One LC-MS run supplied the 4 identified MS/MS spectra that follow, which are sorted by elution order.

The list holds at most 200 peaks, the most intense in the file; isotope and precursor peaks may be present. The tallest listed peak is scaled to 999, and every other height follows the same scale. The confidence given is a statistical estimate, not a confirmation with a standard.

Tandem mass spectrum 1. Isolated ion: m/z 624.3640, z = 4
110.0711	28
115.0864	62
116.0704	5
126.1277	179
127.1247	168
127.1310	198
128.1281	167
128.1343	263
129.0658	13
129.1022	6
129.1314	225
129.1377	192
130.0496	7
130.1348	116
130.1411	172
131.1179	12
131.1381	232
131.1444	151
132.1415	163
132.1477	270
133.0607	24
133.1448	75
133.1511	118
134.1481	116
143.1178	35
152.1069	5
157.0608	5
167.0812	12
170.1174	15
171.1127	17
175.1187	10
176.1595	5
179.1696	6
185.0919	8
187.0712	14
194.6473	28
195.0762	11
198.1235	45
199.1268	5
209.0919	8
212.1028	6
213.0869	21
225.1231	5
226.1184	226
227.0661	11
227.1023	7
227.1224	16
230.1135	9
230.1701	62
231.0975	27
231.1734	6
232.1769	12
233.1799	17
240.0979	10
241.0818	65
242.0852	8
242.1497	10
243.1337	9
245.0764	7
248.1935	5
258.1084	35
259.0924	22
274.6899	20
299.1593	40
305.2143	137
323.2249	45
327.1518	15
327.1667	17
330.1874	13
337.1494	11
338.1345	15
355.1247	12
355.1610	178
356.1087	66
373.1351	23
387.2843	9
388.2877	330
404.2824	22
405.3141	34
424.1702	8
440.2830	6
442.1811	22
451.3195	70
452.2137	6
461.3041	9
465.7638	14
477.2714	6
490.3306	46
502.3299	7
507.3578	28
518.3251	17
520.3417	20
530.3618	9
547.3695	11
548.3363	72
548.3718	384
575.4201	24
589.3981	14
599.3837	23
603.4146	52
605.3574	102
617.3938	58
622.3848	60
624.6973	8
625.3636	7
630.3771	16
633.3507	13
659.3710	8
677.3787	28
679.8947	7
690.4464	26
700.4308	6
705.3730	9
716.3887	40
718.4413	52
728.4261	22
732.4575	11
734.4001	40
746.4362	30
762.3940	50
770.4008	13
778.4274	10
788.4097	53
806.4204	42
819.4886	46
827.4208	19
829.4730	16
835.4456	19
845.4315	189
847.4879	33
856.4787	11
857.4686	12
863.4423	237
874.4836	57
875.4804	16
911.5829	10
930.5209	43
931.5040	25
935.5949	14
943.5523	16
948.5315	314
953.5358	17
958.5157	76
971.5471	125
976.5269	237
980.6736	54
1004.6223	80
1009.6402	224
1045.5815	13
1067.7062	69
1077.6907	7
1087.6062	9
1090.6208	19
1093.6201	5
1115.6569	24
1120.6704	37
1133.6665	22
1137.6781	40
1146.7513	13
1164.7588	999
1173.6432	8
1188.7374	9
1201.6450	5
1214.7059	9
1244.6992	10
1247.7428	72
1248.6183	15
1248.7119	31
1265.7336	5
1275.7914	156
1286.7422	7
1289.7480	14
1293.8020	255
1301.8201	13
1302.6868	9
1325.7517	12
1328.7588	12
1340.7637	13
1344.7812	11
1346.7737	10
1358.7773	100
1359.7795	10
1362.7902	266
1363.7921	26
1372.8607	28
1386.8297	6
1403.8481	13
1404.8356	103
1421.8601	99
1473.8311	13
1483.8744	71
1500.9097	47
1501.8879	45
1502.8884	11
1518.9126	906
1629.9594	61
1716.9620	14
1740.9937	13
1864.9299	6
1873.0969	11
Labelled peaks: tag reporter = 126.1277; tag reporter = 127.1247; tag reporter = 127.1310; tag reporter = 128.1281; tag reporter = 128.1343; tag reporter = 129.1314; tag reporter = 129.1377; tag reporter = 130.1348; tag reporter = 130.1411; tag reporter = 131.1381; tag reporter = 131.1444; tag reporter = 132.1415; tag reporter = 132.1477; tag reporter = 133.1448; tag reporter = 133.1511; tag reporter = 134.1481; int. GL-28 = 143.1178; int. PS-18 = 167.0812; int. GL = 171.1127; int. PS = 185.0919; int. PQ-28 = 198.1235; int. PQ-28 13C = 199.1268; int. EP-18 = 209.0919; int. PQ = 226.1184; int. ED-18 = 227.0661; int. EP = 227.1023; int. PQ 13C = 227.1224; int. QE-28 = 230.1135; a2 = 231.0975; int. QE-18 = 240.0979; b2-18 = 241.0818; b2-18 13C = 242.0852; int. ED = 245.0764; int. QE = 258.1084; b2 = 259.0924; y2^2 = 274.6899; intact tag = 305.2143; int. PQE-18 = 337.1494; int. PQE = 355.1610; b3-18 = 356.1087; y1 = 451.3195; int. PQEP = 452.2137; int. K[TMTpro]G = 490.3306; int. SK[TMTpro]-18 = 502.3299; int. SK[TMTpro] = 520.3417; y2-18 = 530.3618; int. DK[TMTpro] = 548.3363; y2 = 548.3718; int. PSK[TMTpro]-18 = 599.3837; int. K[TMTpro]GL = 603.4146; int. DK[TMTpro]G = 605.3574; int. PSK[TMTpro] = 617.3938; int. EDK[TMTpro]-18 = 659.3710; int. EDK[TMTpro] = 677.3787; int. DK[TMTpro]GL = 718.4413; int. EDK[TMTpro]G = 734.4001; int. EPSK[TMTpro] = 746.4362; a4 = 778.4274; b4-18 = 788.4097; b4 = 806.4204; a5 = 835.4456; b5-18 = 845.4315; b5 = 863.4423; a6 = 948.5315; b6-18 = 958.5157; int. PQEPSK[TMTpro] = 971.5471; b6 = 976.5269; y3 = 980.6736; y4 = 1067.7062; y5-18 = 1146.7513; y5 = 1164.7588; a8 = 1173.6432; b8 = 1201.6450; y6-18 = 1275.7914; y6 = 1293.8020; y7-18 = 1403.8481; y7-17 = 1404.8356; y7 = 1421.8601; y8-18 = 1500.9097; y8-17 = 1501.8879; y8-17 13C = 1502.8884; y8 = 1518.9126
Likeliest peptide: EEDK[TMTpro]GLPQEPSK[TMTpro]PK[TMTpro], 99%

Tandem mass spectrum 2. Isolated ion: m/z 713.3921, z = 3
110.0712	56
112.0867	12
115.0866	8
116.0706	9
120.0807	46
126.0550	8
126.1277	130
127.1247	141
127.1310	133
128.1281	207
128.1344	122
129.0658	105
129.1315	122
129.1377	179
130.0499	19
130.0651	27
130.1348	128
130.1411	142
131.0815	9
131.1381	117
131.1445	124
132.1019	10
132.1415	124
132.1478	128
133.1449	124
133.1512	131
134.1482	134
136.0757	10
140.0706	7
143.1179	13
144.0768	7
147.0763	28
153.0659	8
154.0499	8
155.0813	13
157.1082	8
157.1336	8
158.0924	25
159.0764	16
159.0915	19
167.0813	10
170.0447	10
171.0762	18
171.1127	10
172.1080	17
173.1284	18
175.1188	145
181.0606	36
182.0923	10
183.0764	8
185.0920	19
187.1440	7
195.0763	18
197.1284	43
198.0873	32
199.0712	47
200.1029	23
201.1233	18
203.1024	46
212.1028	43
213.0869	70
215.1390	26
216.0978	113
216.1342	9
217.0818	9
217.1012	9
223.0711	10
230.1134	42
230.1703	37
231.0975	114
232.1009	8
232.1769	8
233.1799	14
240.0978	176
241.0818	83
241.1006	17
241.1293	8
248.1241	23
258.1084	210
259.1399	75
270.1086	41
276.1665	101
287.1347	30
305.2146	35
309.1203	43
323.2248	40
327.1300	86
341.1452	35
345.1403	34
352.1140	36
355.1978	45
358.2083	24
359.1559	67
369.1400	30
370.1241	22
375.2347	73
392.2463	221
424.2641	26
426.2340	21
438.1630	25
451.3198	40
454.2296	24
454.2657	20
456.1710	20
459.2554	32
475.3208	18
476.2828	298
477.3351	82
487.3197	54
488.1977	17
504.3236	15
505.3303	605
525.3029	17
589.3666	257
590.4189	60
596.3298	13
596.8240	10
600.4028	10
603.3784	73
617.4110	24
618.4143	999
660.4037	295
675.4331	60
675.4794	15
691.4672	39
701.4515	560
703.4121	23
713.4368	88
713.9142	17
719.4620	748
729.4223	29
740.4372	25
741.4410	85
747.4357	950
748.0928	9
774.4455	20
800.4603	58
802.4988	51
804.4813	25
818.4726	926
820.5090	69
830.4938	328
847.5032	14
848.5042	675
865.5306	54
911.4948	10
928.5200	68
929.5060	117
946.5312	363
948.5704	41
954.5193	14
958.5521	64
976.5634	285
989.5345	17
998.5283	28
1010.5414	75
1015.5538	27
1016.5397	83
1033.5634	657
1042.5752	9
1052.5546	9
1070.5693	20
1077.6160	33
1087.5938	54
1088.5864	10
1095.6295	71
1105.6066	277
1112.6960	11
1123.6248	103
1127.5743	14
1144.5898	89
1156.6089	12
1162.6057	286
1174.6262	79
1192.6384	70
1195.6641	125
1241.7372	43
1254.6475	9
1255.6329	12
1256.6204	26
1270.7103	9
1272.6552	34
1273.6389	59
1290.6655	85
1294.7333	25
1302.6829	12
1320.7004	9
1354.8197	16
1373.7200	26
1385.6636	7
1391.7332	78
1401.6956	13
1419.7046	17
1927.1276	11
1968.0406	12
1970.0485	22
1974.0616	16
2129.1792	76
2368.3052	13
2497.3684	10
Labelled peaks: immonium R-17 = 112.0867; tag reporter = 126.1277; tag reporter = 127.1247; tag reporter = 127.1310; tag reporter = 128.1281; tag reporter = 128.1344; tag reporter = 129.1315; tag reporter = 129.1377; tag reporter = 130.1348; tag reporter = 130.1411; int. AS-28 = 131.0815; tag reporter = 131.1381; tag reporter = 131.1445; tag reporter = 132.1415; tag reporter = 132.1478; tag reporter = 133.1449; tag reporter = 133.1512; tag reporter = 134.1482; y1-18 = 157.1082; y1-17 = 158.0924; int. AS = 159.0764; int. QA-28 = 172.1080; int. TV-28 = 173.1284; y1 = 175.1188; int. LT-28 = 187.1440; int. LT-18 = 197.1284; int. SQ-18 = 198.0873; int. ES-18 = 199.0712; int. QA = 200.1029; int. TV = 201.1233; int. TE-28 = 203.1024; int. ASA-18 = 212.1028; int. TE-18 = 213.0869; int. LT = 215.1390; int. SQ = 216.0978; int. ES = 217.0818; int. SQ 13C = 217.1012; int. ASA = 230.1134; int. TE = 231.0975; int. TE 13C = 232.1009; int. EQ-18 = 240.0978; int. EQ-18 13C = 241.1006; int. EQ = 258.1084; y2-17 = 259.1399; y2 = 276.1665; int. SQA = 287.1347; intact tag = 305.2146; int. QES-18 = 327.1300; int. TEQ-18 = 341.1452; int. QES = 345.1403; y3-17 = 358.2083; int. TEQ = 359.1559; y3 = 375.2347; b1 = 392.2463; y4-17 = 459.2554; y4 = 476.2828; a2 = 477.3351; b2-18 = 487.3197; int. TEQE = 488.1977; b2 = 505.3303; y5 = 589.3666; a3 = 590.4189; b3-18 = 600.4028; b3 = 618.4143; y6 = 660.4037; a4 = 691.4672; b4-18 = 701.4515; b4 = 719.4620; y7-18 = 729.4223; y7 = 747.4357; y8-18 = 800.4603; y8 = 818.4726; a5 = 820.5090; b5-18 = 830.4938; b5 = 848.5042; y9-18 = 928.5200; y9-17 = 929.5060; y9 = 946.5312; a6 = 948.5704; b6-18 = 958.5521; b6 = 976.5634; y10-18 = 1015.5538; y10-17 = 1016.5397; y10 = 1033.5634; a7 = 1077.6160; b7-18 = 1087.5938; b7 = 1105.6066; y11-18 = 1144.5898; y11 = 1162.6057; b8-18 = 1174.6262; b8 = 1192.6384; y12-18 = 1272.6552; y12-17 = 1273.6389; y12 = 1290.6655; b9-18 = 1302.6829; b9 = 1320.7004; b10-18 = 1373.7200; b10 = 1391.7332; y13-18 = 1401.6956; y13 = 1419.7046
Likeliest peptide: [TMTpro]-SILTEQESQASAITVTR, 99%

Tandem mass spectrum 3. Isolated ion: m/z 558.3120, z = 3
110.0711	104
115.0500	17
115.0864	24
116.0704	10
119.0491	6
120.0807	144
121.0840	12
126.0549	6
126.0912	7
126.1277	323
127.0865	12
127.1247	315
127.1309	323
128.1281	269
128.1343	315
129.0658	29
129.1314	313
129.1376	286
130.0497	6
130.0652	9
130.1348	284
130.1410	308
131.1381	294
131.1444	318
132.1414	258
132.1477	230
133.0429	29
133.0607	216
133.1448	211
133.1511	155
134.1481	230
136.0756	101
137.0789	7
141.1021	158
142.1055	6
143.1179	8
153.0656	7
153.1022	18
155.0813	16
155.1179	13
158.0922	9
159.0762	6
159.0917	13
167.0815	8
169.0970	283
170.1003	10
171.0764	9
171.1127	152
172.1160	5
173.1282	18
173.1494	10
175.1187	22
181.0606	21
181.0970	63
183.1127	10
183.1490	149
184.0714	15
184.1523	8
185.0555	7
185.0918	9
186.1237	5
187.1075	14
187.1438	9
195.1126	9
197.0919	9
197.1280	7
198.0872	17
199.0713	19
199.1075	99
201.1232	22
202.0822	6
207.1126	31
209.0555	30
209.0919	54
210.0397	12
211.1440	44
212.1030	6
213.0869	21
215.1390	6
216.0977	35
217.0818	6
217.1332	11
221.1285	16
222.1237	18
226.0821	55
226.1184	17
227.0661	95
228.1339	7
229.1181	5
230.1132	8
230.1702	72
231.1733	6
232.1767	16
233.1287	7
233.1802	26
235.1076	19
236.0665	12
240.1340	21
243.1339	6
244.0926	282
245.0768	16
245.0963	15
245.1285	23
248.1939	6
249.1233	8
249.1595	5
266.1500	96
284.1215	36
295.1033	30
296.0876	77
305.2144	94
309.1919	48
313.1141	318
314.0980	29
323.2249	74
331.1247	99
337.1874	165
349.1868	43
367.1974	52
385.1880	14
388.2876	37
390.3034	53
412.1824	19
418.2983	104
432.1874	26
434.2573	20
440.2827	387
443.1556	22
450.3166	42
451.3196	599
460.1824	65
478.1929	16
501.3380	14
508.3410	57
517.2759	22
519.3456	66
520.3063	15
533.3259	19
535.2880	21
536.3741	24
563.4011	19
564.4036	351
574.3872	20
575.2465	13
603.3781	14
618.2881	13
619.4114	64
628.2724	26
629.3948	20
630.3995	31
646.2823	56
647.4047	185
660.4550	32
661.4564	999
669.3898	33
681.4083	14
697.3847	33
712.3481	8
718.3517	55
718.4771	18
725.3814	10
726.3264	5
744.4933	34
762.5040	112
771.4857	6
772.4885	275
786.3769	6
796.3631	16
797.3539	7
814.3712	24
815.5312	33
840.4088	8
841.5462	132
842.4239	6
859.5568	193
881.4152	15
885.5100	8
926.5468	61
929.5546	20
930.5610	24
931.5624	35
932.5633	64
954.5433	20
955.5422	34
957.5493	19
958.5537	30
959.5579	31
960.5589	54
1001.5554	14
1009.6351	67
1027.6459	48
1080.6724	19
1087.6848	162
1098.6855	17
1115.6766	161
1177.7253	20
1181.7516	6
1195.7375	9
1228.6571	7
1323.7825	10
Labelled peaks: immonium F = 120.0807; immonium F 13C = 121.0840; tag reporter = 126.1277; tag reporter = 127.1247; tag reporter = 127.1309; tag reporter = 128.1281; tag reporter = 128.1343; tag reporter = 129.1314; tag reporter = 129.1376; tag reporter = 130.1348; tag reporter = 130.1410; tag reporter = 131.1381; tag reporter = 131.1444; tag reporter = 132.1414; tag reporter = 132.1477; tag reporter = 133.1448; tag reporter = 133.1511; tag reporter = 134.1481; int. PA-28 = 141.1021; int. PA-28 13C = 142.1055; int. PA = 169.0970; int. PA 13C = 170.1003; int. PT-28 = 171.1127; int. PT-28 13C = 172.1160; int. PT-18 = 181.0970; int. PL-28 = 183.1490; int. PL-28 13C = 184.1523; int. PT = 199.1075; int. SF-28 = 207.1126; int. PL = 211.1440; a2 = 216.0977; int. FP-28 = 217.1332; b2-18 = 226.0821; b2-17 = 227.0661; int. SF = 235.1076; int. APA = 240.1340; b2 = 244.0926; b2 13C = 245.0963; int. FP = 245.1285; int. PAP = 266.1500; intact tag = 305.2144; b3-18 = 313.1141; b3-17 = 314.0980; b3 = 331.1247; int. PAPA = 337.1874; int. PAPT = 367.1974; y1 = 451.3196; b4-18 = 460.1824; b4 = 478.1929; int. PAPAPT = 535.2880; y2 = 564.4036; b5 = 575.2465; a6 = 618.2881; b6-18 = 628.2724; b6 = 646.2823; y3 = 661.4564; y4-18 = 744.4933; y4 = 762.5040; a8 = 786.3769; b8-18 = 796.3631; b8 = 814.3712; y5-18 = 841.5462; y5 = 859.5568; y7-18 = 1009.6351; y7 = 1027.6459; y8-18 = 1080.6724; y8 = 1098.6855; y9-18 = 1177.7253; y9 = 1195.7375
Likeliest peptide: DQSFPAPAPTPLK[TMTpro], 99%

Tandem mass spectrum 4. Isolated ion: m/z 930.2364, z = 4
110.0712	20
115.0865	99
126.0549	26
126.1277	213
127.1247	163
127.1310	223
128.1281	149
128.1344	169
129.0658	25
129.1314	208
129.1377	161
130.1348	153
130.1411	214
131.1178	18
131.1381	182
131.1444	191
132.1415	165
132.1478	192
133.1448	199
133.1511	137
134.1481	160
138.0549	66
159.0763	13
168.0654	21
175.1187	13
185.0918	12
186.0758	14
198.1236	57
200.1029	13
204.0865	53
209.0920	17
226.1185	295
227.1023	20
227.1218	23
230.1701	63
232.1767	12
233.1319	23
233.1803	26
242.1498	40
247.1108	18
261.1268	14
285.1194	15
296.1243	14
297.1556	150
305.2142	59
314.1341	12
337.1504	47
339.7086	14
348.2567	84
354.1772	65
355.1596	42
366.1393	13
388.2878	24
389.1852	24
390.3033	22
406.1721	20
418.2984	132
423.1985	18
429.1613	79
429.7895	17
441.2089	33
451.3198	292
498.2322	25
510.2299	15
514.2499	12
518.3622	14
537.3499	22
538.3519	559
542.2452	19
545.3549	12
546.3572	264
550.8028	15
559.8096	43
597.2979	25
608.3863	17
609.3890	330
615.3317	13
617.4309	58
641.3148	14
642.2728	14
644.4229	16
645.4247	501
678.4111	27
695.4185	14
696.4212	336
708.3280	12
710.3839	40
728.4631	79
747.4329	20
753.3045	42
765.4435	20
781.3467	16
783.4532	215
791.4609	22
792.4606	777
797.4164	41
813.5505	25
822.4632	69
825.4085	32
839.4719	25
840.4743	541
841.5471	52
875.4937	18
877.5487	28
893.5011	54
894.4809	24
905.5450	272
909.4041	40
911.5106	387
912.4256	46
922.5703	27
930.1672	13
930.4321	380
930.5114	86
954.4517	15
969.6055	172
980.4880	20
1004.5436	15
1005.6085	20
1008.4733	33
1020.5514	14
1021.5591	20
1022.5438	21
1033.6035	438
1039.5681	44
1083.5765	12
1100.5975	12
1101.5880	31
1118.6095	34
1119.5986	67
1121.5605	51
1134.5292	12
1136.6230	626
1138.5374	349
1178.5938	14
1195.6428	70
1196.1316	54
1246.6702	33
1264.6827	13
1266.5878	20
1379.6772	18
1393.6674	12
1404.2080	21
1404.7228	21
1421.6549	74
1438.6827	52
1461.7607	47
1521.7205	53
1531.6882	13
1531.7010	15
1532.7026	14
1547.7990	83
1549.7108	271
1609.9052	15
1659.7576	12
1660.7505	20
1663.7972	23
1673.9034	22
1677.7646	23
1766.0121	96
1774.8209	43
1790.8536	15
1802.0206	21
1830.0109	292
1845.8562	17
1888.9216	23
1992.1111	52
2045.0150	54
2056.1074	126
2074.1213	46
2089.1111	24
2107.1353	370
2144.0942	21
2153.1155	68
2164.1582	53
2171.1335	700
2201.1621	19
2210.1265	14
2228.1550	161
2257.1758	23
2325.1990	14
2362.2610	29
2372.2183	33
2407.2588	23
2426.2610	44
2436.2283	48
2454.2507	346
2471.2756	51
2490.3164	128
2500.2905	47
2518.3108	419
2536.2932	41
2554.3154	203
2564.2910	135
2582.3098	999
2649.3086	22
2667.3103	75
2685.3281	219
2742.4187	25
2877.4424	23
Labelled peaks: tag reporter = 126.1277; tag reporter = 127.1247; tag reporter = 127.1310; tag reporter = 128.1281; tag reporter = 128.1344; int. AG = 129.0658; tag reporter = 129.1314; tag reporter = 129.1377; tag reporter = 130.1348; tag reporter = 130.1411; tag reporter = 131.1381; tag reporter = 131.1444; tag reporter = 132.1415; tag reporter = 132.1478; tag reporter = 133.1448; tag reporter = 133.1511; tag reporter = 134.1481; int. SA = 159.0763; int. PS = 185.0918; int. QP-28 = 198.1236; int. QA = 200.1029; int. PE-18 = 209.0920; int. QP = 226.1185; int. PE = 227.1023; int. QP 13C = 227.1218; int. M[Oxidation]I-28 = 233.1319; int. IQ = 242.1498; int. VM[Oxidation] = 247.1108; int. M[Oxidation]I = 261.1268; int. PSE-18 = 296.1243; int. PQA = 297.1556; intact tag = 305.2142; int. PSE = 314.1341; int. PEQ-18 = 337.1504; y4-18^2 = 339.7086; int. QPQ = 354.1772; int. PEQ = 355.1596; int. M[Oxidation]IQ = 389.1852; a1 = 390.3033; b1 = 418.2984; int. PSED = 429.1613; int. PQAGS = 441.2089; y1 = 451.3198; int. RPEN[Deamidated] = 498.2322; a2 = 518.3622; y2 = 538.3519; int. PSEDI = 542.2452; b2 = 546.3572; y9-18^2 = 559.8096; y3 = 609.3890; a3 = 617.4309; int. PSEDIV = 641.3148; b3 = 645.4247; y4-18 = 678.4111; y4 = 696.4212; b4-64 = 728.4631; y5-18 = 765.4435; y5 = 783.4532; b4 = 792.4606; y6-18 = 822.4632; y6 = 840.4743; b5-64 = 841.5471; a5 = 877.5487; y7-18 = 893.5011; y7-17 = 894.4809; b5 = 905.5450; y7 = 911.5106; b6-64 = 969.6055; a6 = 1005.6085; y8-18 = 1021.5591; y8-17 = 1022.5438; b6 = 1033.6035; y8 = 1039.5681; y9-18 = 1118.6095; y9-17 = 1119.5986; y9 = 1136.6230; y10-18 = 1246.6702; y10 = 1264.6827; b22^2 = 1404.2080; b10 = 1461.7607; y13 = 1547.7990; b12-64 = 1609.9052; b12 = 1673.9034; b13-64 = 1766.0121; a13 = 1802.0206; b13 = 1830.0109; y16 = 1888.9216; b15-64 = 1992.1111; y17 = 2045.0150; b15 = 2056.1074; b16-64 = 2107.1353; y18 = 2144.0942; b16-18 = 2153.1155; b17-64 = 2164.1582; b16 = 2171.1335; b17-18 = 2210.1265; b17 = 2228.1550; y19 = 2257.1758; b18 = 2325.1990; y20 = 2372.2183; a19 = 2426.2610; b19-18 = 2436.2283; b19 = 2454.2507; b20-64 = 2518.3108; a20 = 2554.3154; b20-18 = 2564.2910; b20 = 2582.3098; y23-18 = 2667.3103; y23 = 2685.3281
Likeliest peptide: [TMTpro]-LQVM[Oxidation]IQPSEDIVRPEN[Deamidated]GPEQPQAGSSASK[TMTpro], 98%

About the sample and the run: Material from Rattus norvegicus was analysed. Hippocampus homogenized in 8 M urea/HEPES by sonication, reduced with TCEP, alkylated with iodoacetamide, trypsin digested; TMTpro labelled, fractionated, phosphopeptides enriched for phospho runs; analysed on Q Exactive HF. Sample details: material: hippocampus; time: young adult (8 weeks old at start); tmt mix: ethanol gavage and water gavage rats; fraction: 21. Enzyme used for proteolysis: trypsin. The mass spectrometer was Q Exactive HF.